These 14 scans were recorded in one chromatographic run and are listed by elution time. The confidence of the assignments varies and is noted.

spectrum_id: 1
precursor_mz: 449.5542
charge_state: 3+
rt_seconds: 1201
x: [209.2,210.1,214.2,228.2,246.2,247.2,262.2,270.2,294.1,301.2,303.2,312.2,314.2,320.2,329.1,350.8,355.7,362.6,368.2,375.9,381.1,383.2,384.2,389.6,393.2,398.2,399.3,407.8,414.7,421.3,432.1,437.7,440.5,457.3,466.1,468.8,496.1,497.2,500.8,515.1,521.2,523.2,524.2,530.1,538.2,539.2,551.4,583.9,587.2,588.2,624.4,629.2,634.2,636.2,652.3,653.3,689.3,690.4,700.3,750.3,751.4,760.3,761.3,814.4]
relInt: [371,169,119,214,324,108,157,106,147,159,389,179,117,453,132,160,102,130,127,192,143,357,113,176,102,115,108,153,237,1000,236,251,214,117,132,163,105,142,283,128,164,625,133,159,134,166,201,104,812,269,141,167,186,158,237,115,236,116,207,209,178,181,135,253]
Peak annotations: 312.2 -> y_2 +HR, 383.2 -> y_3 +A, 530.1 -> y_4 +M(+15.99), 587.2 -> y_5 +G, 700.3 -> y_6 +I, 350.8 -> y_6(2+), 814.4 -> y_7 +N, 407.8 -> y_7(2+), 457.3 -> y_8(2+) +V, 500.8 -> y_9(2+) +S, 551.4 -> y_10(2+) +T, 246.2 -> b_3 +SGT, 760.3 -> b_8, 329.1 -> b_4-H2O, 294.1 -> y_2-H2O or y_5(2+), 384.2 -> y_3 iso1, 588.2 -> y_5 iso1
Ranking:
1. SGTTSVNIGM(+15.99)AHR (0.99)

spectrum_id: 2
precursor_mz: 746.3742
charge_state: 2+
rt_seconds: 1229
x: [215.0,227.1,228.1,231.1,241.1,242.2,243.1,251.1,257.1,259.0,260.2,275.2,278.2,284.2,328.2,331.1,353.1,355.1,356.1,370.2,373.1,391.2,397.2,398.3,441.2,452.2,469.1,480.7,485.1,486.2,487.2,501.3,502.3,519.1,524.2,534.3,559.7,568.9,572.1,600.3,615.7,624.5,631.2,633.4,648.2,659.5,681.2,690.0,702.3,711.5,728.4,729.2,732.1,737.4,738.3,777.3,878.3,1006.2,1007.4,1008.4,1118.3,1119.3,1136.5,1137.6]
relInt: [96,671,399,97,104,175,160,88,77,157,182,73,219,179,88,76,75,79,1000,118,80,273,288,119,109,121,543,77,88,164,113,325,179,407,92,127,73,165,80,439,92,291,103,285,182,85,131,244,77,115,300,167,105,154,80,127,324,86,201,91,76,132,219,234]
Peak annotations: 260.2 -> y_2 +IK, 397.2 -> y_3 +H, 534.3 -> y_4 +H, 777.3 -> y_6 +EN, 878.3 -> y_7 +T, 1007.4 -> y_8 +E, 1136.5 -> y_9 +E, 568.9 -> y_9(2+), 633.4 -> y_10(2+) +E, 690.0 -> y_11(2+) +L, 227.1 -> b_2 +LL, 356.1 -> b_3 +E, 485.1 -> b_4 +E, 242.2 -> y_2-H2O, 631.2 -> y_5-NH3, 559.7 -> y_9-H2O(2+), 328.2 -> a_3, 737.4 -> prec-H2O(2+), 1008.4 -> y_8 iso1
Ranking:
1. LLEEETENHHIK (0.99)

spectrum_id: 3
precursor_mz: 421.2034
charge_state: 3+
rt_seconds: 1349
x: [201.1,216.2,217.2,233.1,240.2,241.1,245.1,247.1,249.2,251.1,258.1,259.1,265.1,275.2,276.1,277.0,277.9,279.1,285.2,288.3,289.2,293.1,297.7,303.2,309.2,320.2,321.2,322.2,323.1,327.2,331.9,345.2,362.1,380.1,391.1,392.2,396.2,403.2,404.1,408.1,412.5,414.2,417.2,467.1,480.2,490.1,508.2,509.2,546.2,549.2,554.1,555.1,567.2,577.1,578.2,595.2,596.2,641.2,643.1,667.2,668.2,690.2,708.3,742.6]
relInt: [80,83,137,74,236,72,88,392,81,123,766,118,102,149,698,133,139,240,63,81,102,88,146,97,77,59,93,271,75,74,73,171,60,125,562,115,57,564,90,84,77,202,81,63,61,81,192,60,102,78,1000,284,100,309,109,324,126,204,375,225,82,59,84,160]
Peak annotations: 276.1 -> y_2 +EK, 391.1 -> y_3 +D, 554.1 -> y_4 +Y, 667.2 -> y_5 +L, 567.2 -> y_9(2+), 345.2 -> b_3 +KSE, 508.2 -> b_4 +Y, 595.2 -> b_5 +S, 708.3 -> b_6 +L, 258.1 -> y_2-H2O, 327.2 -> b_3-H2O, 690.2 -> b_6-H2O, 549.2 -> b_9-H2O(2+), 480.2 -> a_4, 392.2 -> y_3 iso1, 509.2 -> b_4 iso1, 555.1 -> y_4 iso1, 596.2 -> b_5 iso1, 668.2 -> y_5 iso1
Ranking:
1. KSEYSLYDEK (0.99)

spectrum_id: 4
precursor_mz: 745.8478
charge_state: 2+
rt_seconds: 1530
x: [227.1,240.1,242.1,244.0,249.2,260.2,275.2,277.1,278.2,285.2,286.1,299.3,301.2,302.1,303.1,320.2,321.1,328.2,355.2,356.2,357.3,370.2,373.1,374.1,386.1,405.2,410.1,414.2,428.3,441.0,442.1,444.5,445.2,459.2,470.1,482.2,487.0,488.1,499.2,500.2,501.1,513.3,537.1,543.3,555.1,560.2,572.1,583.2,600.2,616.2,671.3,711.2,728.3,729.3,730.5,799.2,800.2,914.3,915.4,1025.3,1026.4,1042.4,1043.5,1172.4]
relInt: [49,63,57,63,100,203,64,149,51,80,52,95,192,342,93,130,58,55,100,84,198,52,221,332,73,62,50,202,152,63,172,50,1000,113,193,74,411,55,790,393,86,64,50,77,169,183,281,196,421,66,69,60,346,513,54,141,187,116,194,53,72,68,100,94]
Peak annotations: 499.2 -> y_4, 671.3 -> y_6 +GD, 728.3 -> y_7 +G, 799.2 -> y_8 +A, 914.3 -> y_9 +D, 1042.4 -> y_10 +Q, 320.2 -> b_3 +TAF, 285.2 -> y_2-H2O, 482.2 -> y_4-NH3, 711.2 -> y_7-NH3, 1025.3 -> y_10-NH3, 302.1 -> b_3-H2O, 560.2 -> b_5-NH3
Ranking:
1. TAFEQDAGGDPVQR (0.99)

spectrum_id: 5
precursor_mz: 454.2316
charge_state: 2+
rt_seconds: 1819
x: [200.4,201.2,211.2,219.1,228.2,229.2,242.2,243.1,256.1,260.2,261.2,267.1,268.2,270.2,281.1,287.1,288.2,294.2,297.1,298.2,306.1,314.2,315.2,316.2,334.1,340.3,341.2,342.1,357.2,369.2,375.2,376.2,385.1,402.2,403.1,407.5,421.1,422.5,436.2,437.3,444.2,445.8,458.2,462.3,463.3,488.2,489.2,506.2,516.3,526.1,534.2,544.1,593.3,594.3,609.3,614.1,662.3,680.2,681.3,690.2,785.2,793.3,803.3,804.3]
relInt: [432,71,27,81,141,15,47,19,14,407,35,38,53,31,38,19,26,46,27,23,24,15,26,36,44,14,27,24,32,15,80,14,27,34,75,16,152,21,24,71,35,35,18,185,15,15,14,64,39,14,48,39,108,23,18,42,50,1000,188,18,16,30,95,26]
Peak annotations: 260.2 -> y_2 +LK, 375.2 -> y_3 +D, 462.3 -> y_4 +S, 593.3 -> y_5 +M, 680.2 -> y_6 +S, 793.3 -> y_7 +I, 228.2 -> b_2 +NI, 315.2 -> b_3 +S, 242.2 -> y_2-H2O, 357.2 -> y_3-H2O, 444.2 -> y_4-H2O, 662.3 -> y_6-H2O, 211.2 -> b_2-NH3, 376.2 -> y_3 iso1, 463.3 -> y_4 iso1, 594.3 -> y_5 iso1, 681.3 -> y_6 iso1
Ranking:
1. NISMSDLK (0.99)

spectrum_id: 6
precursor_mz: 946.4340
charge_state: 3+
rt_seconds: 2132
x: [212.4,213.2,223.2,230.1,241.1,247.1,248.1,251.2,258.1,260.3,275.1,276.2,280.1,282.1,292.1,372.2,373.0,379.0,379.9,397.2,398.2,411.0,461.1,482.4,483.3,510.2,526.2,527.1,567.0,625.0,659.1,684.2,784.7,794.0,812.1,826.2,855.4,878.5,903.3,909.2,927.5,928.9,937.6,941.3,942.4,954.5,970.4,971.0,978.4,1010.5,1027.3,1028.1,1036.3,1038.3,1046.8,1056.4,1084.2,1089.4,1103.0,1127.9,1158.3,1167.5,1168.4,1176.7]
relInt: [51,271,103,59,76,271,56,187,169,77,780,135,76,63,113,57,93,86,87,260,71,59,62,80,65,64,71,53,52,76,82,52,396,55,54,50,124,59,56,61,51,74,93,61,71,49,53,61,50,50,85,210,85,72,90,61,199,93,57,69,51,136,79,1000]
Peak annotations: 260.3 -> y_2 +IK, 397.2 -> y_3 +H, 526.2 -> y_4 +E, 855.4 -> y_7 +SEL, 942.4 -> y_8 +S, 1089.4 -> y_9 +F, 970.4 -> y_17(2+), 1027.3 -> y_18(2+) +N, 1084.2 -> y_19(2+) +L, 784.7 -> y_21(3+) +PS, 275.1 -> b_2 +NC(+57.02), 372.2 -> b_3 +P, 379.0 -> y_3-H2O, 258.1 -> b_2-NH3, 247.1 -> a_2, 1167.5 -> y_21-NH3(2+) or y_21-H2O(2+), 398.2 -> y_3 iso1
Ranking:
1. NC(+57.02)PDPSLNANSQSHPEFSSELEHIK (0.99)

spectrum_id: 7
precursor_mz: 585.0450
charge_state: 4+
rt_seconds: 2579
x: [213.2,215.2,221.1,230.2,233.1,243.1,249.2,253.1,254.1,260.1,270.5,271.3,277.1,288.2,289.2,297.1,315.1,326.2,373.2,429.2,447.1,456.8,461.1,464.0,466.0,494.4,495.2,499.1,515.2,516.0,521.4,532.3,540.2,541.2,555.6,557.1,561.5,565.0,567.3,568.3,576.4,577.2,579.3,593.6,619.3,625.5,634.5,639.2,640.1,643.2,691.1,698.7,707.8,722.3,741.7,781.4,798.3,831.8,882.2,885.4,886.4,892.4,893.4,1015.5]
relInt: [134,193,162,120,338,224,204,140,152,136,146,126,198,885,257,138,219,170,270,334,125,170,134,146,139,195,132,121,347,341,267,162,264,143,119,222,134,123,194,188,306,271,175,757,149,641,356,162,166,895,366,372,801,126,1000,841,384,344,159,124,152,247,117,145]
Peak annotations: 260.1 -> y_2 +IK, 373.2 -> y_3 +L, 722.3 -> y_6 +HPD, 892.4 -> y_8 +GL, 565.0 -> y_10(2+) +VH, 593.6 -> y_11(2+) +G, 643.2 -> y_12(2+) +V, 707.8 -> y_13(2+) +E, 781.4 -> y_14(2+) +F, 831.8 -> y_15(2+) +T, 882.2 -> y_16(2+) +T, 233.1 -> a_2, 243.1 -> b_2-H2O or y_2-NH3, 429.2 -> y_12(3+) or b_4-H2O, 447.1 -> b_4 or y_8(2+), 893.4 -> y_8 iso1
Ranking:
1. EMGEQTTFEVGVHGLHPDLIK (0.99)

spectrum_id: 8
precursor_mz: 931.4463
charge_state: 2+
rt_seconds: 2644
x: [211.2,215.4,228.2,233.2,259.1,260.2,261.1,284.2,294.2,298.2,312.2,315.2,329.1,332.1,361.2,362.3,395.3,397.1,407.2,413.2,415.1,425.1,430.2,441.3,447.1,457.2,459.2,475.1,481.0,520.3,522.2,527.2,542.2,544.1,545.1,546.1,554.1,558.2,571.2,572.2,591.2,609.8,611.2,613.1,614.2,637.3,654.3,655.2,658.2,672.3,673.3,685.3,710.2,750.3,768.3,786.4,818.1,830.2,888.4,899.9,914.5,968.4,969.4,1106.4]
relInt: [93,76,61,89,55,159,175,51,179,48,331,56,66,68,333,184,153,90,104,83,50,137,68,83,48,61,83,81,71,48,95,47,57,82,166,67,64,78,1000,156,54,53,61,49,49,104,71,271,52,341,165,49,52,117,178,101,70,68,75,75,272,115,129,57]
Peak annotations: 260.2 -> y_2 +LK, 522.2 -> y_4 +YV, 637.3 -> y_5 +D, 968.4 -> y_8 +PAY, 259.1 -> b_2 +(-17.03)-QM(+15.99), 545.1 -> b_5 +DNG, 658.2 -> b_6 +L, 527.2 -> b_5-H2O, 546.1 -> b_5 iso1
Ranking:
1. (-17.03)-QM(+15.99)DNGLVHPAYDYVLK (0.90)

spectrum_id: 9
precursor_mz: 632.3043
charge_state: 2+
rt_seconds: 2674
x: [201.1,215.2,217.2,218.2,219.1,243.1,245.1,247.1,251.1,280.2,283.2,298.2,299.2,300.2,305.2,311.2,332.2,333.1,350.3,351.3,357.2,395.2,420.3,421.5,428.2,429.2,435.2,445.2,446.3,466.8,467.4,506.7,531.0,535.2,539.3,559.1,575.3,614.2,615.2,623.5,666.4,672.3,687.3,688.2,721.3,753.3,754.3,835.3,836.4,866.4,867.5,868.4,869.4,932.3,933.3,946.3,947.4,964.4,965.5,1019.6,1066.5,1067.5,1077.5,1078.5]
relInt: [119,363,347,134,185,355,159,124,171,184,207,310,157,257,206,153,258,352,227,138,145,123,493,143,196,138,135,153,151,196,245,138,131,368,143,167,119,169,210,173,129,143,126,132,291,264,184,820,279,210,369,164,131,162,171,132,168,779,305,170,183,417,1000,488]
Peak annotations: 333.1 -> y_2 +WK, 420.3 -> y_3 +S, 535.2 -> y_4 +D, 721.3 -> y_5 +W, 835.3 -> y_6 +N, 964.4 -> y_7 +E, 1077.5 -> y_8 +L, 539.3 -> y_8(2+), 300.2 -> b_3 +SVL, 429.2 -> b_4 +E, 946.3 -> y_7-H2O, 947.4 -> y_7-NH3, 623.5 -> prec-H2O(2+), 836.4 -> y_6 iso1, 965.5 -> y_7 iso1, 1078.5 -> y_8 iso1
Ranking:
1. SVLENWDSWK (0.99)

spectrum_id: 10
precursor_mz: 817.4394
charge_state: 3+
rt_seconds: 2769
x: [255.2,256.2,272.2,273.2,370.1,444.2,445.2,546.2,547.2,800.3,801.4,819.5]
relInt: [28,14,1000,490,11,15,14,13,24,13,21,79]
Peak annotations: 819.5 -> y_15(2+), 801.4 -> b_15(2+)
Ranking:
1. QTVVLGQSANDKPVYLTLTGMSK (0.60)

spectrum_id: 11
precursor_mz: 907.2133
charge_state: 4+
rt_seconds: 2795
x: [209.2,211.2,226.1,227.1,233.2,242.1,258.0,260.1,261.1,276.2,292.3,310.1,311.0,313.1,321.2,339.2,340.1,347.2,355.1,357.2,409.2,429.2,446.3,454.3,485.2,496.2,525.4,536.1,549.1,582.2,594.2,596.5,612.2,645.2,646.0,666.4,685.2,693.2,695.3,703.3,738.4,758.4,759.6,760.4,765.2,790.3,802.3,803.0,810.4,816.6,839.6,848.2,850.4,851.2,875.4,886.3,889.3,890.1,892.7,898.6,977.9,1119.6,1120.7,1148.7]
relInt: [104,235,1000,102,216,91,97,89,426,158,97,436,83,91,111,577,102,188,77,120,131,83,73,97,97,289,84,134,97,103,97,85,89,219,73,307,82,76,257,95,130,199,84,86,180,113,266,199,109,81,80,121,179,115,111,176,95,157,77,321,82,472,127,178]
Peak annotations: 276.2 -> y_2 +EK, 347.2 -> y_3 +A, 446.3 -> y_4 +V, 645.2 -> y_6 +AQ, 758.4 -> y_7 +L, 886.3 -> y_8 +Q, 261.1 -> b_2 +LF, 802.3 -> b_7, 790.3 -> b_20(3+), 258.0 -> y_2-H2O, 429.2 -> y_4-NH3, 646.0 -> y_6 iso1, 759.6 -> y_7 iso1
Ranking:
1. LFIPGHHYQKDEVIQFADQTGDSLQLAQVAEK (0.90)

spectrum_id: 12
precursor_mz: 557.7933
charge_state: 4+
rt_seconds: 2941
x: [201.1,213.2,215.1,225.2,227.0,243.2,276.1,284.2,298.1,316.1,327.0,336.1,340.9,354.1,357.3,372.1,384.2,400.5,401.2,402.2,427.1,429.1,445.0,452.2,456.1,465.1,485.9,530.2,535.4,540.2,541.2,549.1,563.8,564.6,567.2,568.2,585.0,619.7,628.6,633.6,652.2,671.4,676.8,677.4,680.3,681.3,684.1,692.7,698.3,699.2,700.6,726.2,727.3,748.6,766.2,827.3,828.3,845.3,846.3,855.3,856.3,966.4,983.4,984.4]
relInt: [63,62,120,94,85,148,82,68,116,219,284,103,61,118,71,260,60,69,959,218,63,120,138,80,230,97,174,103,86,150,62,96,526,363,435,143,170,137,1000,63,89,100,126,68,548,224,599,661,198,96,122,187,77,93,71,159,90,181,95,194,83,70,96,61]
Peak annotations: 401.2 -> y_3 +PER, 485.9 -> y_8(2+), 535.4 -> y_9(2+) +V, 357.3 -> y_9(3+), 563.8 -> y_10(2+) +G, 628.6 -> y_11(2+) +E, 692.7 -> y_12(2+) +Q, 766.2 -> y_13(2+) +F, 676.8 -> y_17(3+), 585.0 -> b_5, 698.3 -> b_6 +I, 845.3 -> b_7 +F, 452.2 -> b_4-H2O, 567.2 -> b_5-H2O, 680.3 -> b_6-H2O, 827.3 -> b_7-H2O, 402.2 -> y_3 iso1, 568.2 -> b_5-H2O iso1, 681.3 -> b_6-H2O iso1, 699.2 -> b_6 iso1, 828.3 -> b_7-H2O iso1, 846.3 -> b_7 iso1
Ranking:
1. EAIRDIFQEGVNALRDPER (0.99)

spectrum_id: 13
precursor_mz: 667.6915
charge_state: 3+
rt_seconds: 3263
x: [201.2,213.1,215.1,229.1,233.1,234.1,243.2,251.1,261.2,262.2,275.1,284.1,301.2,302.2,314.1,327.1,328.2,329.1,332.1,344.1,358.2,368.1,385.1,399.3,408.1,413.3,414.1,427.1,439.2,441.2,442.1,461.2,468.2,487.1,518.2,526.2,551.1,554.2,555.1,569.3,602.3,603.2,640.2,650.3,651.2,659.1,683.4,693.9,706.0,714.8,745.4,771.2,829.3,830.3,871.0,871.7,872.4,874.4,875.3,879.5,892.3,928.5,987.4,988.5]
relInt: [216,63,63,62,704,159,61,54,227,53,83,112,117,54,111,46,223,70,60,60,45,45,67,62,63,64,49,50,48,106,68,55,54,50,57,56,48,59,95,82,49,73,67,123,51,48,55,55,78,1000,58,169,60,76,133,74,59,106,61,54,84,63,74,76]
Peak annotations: 275.1 -> y_2 +KK, 518.2 -> y_4 +NE, 745.4 -> y_6 +NL, 874.4 -> y_7 +E, 987.4 -> y_8 +L, 714.8 -> y_12(2+), 771.2 -> y_13(2+) +I, 871.0 -> y_15(2+) +AE, 261.2 -> b_2 +FI, 332.1 -> b_3 +A, 461.2 -> b_4 +E, 314.1 -> b_3-H2O, 555.1 -> b_10-H2O(2+), 233.1 -> a_2, 875.3 -> y_7 iso1
Ranking:
1. FIAEIPDDLLENLNEKK (0.99)

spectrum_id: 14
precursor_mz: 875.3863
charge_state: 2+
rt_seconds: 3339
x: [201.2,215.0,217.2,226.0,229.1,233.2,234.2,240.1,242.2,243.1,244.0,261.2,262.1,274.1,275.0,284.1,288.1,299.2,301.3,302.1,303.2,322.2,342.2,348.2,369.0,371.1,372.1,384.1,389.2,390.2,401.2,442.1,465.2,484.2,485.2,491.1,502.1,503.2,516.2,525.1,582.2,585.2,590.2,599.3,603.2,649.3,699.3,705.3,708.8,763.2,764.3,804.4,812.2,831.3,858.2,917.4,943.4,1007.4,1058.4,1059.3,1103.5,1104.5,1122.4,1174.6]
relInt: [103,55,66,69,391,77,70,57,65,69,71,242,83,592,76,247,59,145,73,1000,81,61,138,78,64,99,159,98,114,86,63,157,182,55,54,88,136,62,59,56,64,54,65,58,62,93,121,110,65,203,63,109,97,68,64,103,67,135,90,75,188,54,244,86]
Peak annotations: 261.2 -> y_2 +NK, 389.2 -> y_3 +Q, 502.1 -> y_4 +L, 649.3 -> y_5 +M(+15.99), 763.2 -> y_6 +N, 1007.4 -> y_8 +ML, 1122.4 -> y_9 +D, 302.1 -> b_2 +DW, 465.2 -> b_3 +Y, 243.1 -> y_2-H2O, 244.0 -> y_2-NH3, 371.1 -> y_3-H2O, 372.1 -> y_3-NH3, 484.2 -> y_4-H2O, 284.1 -> b_2-H2O, 274.1 -> a_2, 503.2 -> y_4 iso1, 764.3 -> y_6 iso1
Ranking:
1. DWYYDMLNM(+15.99)LQNK (0.99)

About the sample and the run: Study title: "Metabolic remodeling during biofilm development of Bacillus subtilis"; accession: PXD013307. Biological source: Bacillus subtilis subsp. subtilis NCIB 3610 = ATCC 6051 = DSM 10. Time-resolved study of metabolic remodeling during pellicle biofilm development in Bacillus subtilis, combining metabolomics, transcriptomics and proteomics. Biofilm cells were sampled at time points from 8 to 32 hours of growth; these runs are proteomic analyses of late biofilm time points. Cell pellets lysed in 6 M guanidine HCl with heating, methanol precipitation, reduction/alkylation (TCEP/CAA) in urea, overnight trypsin digestion, Strata-X desalting; peptides analysed by nanoLC-MS/MS on Orbitrap instruments. Sample conditions: strain: NCIB 3610; material: pellicle biofilm cells; time: 32 h. Digested with trypsin. Fragmentation was carried out by HCD. Expect fragment mass errors of up to 0.5 m/z.